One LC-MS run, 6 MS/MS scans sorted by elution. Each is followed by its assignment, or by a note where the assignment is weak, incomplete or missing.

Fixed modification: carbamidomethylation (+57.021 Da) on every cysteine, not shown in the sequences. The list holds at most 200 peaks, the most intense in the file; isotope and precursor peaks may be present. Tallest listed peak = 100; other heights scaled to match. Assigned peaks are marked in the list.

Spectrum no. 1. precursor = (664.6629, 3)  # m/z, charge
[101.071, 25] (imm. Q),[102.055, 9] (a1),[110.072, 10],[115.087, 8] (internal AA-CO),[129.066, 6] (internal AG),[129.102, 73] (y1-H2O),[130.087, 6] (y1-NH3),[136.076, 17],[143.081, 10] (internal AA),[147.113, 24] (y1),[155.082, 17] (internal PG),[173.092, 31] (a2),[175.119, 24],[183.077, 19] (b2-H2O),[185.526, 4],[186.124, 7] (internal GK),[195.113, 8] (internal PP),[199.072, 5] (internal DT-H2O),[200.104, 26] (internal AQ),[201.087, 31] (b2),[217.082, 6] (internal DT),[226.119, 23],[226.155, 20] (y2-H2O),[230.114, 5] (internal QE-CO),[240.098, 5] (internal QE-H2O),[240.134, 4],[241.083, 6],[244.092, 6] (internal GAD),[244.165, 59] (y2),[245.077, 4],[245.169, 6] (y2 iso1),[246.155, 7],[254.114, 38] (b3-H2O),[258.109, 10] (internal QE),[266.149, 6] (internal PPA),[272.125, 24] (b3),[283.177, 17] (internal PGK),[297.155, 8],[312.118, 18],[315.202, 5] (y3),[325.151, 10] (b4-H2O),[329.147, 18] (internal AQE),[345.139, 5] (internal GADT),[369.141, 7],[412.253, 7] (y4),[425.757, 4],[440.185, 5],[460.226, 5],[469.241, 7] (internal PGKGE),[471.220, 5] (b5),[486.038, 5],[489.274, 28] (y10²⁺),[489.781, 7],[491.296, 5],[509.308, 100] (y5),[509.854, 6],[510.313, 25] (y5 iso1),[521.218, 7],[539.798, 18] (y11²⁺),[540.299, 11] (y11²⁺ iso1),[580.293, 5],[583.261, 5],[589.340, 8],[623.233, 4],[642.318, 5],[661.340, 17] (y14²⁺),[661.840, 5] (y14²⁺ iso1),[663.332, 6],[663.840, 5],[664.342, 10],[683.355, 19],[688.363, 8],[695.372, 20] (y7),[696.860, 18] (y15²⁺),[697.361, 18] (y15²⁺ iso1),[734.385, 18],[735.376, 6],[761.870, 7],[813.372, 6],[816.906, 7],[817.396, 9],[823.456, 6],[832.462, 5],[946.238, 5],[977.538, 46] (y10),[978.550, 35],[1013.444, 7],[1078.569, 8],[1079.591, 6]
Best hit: EAAAQEAGADTPGKGEPPAPK [0.99]
Formula: C84H134N24O32

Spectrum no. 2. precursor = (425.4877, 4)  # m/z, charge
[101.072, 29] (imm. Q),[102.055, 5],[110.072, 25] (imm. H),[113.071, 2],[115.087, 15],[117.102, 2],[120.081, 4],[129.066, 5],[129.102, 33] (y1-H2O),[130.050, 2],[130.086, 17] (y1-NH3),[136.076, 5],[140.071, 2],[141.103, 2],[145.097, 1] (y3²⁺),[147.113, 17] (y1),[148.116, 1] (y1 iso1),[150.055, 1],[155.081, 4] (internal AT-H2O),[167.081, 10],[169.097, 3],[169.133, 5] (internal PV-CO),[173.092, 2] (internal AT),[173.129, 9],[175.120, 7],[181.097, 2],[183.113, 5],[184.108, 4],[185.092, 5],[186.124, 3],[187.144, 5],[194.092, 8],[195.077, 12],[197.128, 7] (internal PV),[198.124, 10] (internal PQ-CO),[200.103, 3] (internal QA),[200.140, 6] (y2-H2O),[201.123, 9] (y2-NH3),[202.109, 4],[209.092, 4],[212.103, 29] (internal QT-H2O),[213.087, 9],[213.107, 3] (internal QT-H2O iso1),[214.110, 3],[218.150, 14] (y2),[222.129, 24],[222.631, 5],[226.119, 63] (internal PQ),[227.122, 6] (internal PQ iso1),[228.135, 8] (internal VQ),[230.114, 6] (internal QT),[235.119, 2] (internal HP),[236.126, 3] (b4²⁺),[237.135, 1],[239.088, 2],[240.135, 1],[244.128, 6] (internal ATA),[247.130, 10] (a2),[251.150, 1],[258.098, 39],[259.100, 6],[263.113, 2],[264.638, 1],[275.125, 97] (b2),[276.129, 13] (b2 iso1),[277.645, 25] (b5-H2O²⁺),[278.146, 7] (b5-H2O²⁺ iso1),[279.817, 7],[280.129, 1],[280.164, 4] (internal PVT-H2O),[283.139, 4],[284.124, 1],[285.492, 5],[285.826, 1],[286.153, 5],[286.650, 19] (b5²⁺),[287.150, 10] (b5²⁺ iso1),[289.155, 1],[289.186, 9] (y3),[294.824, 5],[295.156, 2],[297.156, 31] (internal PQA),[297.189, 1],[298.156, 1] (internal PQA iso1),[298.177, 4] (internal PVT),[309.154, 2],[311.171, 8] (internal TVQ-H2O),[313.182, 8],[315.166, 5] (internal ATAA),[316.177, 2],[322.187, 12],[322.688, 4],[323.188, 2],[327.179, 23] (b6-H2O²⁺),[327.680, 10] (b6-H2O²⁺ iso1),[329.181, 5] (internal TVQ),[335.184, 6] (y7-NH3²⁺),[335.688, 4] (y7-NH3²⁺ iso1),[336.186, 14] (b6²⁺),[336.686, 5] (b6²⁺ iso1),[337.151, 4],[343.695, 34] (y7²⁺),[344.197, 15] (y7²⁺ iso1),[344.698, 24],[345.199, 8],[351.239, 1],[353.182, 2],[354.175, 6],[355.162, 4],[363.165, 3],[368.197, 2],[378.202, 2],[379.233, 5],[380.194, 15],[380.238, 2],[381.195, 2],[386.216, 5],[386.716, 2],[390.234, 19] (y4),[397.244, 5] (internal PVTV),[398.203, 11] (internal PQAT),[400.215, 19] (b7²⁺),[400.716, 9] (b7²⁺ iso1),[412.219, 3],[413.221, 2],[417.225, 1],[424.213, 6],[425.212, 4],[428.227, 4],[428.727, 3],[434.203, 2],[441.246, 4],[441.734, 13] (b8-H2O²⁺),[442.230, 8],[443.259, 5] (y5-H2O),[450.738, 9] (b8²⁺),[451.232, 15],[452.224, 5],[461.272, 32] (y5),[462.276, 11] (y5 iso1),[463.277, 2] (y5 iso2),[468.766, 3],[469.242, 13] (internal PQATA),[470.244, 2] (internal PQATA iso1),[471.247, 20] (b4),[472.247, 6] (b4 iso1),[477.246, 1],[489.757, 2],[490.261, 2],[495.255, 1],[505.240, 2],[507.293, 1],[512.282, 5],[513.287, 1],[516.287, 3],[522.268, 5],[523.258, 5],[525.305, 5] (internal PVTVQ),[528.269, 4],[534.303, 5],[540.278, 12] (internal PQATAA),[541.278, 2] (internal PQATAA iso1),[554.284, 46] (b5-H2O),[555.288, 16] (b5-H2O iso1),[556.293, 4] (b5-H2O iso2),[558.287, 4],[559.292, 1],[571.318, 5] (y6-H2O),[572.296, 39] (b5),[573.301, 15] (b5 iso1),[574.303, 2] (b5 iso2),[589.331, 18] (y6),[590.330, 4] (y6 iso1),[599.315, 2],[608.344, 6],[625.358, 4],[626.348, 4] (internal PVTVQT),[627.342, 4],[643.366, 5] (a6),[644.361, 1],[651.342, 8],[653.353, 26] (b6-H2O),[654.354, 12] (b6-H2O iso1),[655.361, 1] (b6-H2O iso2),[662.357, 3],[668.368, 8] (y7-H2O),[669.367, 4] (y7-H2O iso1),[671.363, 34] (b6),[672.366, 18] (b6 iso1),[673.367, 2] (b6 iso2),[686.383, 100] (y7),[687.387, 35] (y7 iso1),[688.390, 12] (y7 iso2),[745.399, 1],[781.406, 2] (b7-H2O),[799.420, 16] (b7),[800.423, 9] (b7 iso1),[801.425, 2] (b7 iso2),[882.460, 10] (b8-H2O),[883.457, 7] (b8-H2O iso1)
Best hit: HHPVTVQTIPQATAAK [0.99]
Formula: C75H123N23O22

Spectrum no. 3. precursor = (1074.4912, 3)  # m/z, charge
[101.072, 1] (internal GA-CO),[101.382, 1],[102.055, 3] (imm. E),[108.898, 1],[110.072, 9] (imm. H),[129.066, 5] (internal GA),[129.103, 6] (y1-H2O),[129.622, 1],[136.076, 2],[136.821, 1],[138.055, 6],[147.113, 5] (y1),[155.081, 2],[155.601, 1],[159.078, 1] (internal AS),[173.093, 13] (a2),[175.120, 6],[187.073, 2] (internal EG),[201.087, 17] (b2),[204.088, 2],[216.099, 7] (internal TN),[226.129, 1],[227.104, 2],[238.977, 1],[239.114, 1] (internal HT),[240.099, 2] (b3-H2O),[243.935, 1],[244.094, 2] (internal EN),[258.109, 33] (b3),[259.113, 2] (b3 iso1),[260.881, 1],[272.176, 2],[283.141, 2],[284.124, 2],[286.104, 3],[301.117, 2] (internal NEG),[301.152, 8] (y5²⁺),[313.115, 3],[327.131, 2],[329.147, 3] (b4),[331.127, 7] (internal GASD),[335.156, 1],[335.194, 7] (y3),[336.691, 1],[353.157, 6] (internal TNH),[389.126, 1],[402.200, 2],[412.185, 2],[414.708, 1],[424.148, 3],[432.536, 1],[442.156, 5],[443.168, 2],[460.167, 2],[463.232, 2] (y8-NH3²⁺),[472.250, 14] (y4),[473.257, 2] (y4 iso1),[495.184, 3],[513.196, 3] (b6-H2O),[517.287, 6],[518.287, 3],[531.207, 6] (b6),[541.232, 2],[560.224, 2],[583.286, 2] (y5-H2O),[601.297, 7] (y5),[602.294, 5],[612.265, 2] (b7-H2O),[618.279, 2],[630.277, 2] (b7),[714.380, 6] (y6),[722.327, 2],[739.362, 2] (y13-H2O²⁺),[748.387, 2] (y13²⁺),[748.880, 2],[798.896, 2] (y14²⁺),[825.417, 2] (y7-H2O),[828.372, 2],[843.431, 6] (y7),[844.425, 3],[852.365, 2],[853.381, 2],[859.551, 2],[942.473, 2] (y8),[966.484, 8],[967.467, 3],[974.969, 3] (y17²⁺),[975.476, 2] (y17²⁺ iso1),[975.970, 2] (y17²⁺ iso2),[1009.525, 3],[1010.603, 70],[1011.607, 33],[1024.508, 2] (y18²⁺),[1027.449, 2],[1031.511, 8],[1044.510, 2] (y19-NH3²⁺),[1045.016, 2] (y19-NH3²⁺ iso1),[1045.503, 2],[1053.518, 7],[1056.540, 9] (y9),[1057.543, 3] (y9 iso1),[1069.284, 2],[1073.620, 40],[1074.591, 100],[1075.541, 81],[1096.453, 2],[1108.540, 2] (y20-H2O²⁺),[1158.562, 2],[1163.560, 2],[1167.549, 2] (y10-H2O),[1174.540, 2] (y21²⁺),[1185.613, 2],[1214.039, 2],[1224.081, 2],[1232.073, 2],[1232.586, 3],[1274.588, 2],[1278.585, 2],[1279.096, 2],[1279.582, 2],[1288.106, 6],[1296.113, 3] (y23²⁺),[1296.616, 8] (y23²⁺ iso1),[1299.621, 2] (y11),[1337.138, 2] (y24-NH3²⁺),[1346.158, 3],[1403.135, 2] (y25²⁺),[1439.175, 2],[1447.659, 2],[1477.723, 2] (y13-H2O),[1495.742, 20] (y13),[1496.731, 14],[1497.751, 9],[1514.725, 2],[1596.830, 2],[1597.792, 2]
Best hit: AEGASDVENNEGVTNHTPVNENVELEHSTK as its M+1 isotope [0.55]; alternatively AEGASDVENN[Deamidated]EGVTNHTPVNENVELEHSTK [0.15]; alternatively AEGASDVEN[Deamidated]NEGVTNHTPVNENVELEHSTK [0.15]

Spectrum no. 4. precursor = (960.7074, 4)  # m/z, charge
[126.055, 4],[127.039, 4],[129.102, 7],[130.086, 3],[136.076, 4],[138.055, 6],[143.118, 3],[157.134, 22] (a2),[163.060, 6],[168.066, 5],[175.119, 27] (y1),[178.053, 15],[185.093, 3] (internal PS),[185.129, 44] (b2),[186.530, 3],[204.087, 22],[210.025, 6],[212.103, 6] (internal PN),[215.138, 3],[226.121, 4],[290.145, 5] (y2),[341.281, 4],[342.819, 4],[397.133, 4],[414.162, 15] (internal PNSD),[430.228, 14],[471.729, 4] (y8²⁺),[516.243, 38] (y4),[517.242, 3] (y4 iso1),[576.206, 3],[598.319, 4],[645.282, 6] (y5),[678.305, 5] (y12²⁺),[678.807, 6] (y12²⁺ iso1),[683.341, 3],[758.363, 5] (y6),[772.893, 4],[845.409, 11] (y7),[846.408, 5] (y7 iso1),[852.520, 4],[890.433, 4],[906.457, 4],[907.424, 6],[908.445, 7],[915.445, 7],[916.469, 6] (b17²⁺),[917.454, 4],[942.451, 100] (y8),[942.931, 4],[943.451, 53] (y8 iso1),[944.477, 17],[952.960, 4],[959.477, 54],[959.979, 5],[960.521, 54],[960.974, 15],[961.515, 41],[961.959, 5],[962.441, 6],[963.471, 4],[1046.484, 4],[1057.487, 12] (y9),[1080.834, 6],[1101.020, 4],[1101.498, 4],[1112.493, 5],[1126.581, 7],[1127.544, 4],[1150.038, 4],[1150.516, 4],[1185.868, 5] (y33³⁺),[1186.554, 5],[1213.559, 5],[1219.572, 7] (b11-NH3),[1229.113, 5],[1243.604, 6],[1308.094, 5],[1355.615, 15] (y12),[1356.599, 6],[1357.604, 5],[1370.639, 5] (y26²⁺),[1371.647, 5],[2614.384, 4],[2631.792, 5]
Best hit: IAVSTQAWNQHSGVVRPDGHSQGAPNSDPSLEPEDR as its M+1 isotope [0.50]; alternatively IAVSTQAWN[Deamidated]QHSGVVRPDGHSQGAPNSDPSLEPEDR [0.15]; alternatively IAVSTQ[Deamidated]AWNQHSGVVRPDGHSQGAPNSDPSLEPEDR [0.10]; alternatively IAVSTQAWNQ[Deamidated]HSGVVRPDGHSQGAPNSDPSLEPEDR [0.10]

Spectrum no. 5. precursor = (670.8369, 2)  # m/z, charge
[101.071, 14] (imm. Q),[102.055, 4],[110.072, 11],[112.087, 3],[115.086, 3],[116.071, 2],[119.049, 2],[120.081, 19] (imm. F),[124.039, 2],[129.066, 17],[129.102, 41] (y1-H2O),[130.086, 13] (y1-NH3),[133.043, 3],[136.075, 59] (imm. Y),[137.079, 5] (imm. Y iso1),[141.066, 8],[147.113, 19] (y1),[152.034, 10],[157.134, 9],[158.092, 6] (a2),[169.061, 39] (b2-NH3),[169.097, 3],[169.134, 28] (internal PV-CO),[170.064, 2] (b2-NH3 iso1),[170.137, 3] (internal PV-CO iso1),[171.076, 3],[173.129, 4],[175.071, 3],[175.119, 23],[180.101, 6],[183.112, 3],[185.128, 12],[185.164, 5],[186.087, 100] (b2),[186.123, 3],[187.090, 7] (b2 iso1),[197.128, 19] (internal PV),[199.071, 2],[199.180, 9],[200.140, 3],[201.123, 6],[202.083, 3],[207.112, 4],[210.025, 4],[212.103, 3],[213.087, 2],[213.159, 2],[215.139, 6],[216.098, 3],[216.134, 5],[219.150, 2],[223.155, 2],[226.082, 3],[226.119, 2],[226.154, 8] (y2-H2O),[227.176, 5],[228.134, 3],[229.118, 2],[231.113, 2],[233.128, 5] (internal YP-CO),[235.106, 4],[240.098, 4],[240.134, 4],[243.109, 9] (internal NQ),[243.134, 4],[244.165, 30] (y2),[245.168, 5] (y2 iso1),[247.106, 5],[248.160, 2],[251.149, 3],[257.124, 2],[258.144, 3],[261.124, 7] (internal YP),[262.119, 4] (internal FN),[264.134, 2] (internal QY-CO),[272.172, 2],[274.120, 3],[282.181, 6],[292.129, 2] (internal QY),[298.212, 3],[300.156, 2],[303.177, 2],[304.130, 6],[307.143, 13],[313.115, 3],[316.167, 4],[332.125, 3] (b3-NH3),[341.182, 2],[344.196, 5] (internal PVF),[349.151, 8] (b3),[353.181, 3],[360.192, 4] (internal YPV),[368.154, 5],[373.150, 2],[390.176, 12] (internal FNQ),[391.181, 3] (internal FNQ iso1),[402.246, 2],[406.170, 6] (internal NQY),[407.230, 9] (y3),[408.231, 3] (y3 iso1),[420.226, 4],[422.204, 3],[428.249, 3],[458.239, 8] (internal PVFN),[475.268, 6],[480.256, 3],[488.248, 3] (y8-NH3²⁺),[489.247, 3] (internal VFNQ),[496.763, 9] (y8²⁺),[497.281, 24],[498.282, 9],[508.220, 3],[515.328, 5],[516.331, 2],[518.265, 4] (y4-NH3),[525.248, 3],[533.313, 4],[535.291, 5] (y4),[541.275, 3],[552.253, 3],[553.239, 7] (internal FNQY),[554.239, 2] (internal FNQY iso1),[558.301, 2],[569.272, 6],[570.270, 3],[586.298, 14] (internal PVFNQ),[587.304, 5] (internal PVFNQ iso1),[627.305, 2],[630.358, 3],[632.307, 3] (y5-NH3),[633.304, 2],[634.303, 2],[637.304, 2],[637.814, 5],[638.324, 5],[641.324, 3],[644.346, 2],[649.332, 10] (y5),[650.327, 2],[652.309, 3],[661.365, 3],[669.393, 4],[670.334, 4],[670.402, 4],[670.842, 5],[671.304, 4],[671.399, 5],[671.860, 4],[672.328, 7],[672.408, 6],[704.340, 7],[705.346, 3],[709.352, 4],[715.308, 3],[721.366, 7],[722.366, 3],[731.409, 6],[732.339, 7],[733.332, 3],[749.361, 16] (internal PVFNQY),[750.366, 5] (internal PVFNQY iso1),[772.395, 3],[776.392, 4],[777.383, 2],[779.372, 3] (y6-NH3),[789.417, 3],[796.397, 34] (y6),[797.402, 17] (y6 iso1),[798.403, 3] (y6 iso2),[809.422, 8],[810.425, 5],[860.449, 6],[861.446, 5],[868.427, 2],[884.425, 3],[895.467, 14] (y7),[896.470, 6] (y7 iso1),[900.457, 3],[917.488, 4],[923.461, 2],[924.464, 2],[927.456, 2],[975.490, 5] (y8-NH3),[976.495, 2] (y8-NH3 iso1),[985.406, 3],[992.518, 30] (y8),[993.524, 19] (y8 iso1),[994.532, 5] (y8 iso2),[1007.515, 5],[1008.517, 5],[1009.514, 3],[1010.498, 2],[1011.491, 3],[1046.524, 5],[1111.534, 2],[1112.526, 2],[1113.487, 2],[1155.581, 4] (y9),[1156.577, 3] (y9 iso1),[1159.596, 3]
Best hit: GQYPVFNQYPK [0.99]
Formula: C64H89N15O17

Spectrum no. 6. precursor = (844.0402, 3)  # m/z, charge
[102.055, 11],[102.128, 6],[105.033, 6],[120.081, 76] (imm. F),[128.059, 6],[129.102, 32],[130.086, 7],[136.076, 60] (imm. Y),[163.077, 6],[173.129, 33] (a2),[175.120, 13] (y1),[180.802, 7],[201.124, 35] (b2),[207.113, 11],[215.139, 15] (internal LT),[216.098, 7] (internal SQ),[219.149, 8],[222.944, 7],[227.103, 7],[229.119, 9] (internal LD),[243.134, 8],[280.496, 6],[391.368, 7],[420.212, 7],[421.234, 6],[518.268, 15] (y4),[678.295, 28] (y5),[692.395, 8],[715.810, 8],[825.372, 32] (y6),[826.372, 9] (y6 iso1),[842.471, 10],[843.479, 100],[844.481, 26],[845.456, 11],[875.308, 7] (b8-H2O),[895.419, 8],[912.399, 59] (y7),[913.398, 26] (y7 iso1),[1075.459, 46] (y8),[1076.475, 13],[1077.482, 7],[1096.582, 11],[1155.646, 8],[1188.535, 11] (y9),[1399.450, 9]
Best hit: SLDDSCSQLTSFLYSFCQQSR as its M+1 isotope [0.90]
Formula: C106H161N29O39S2

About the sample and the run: The biological material was derived from Homo sapiens. Conditions of this sample: material: purified centrosomes; extract: centrosome fraction; method: nanoLC-MS/MS, Q Exactive. Protease: trypsin. Precursor fragmentation: HCD.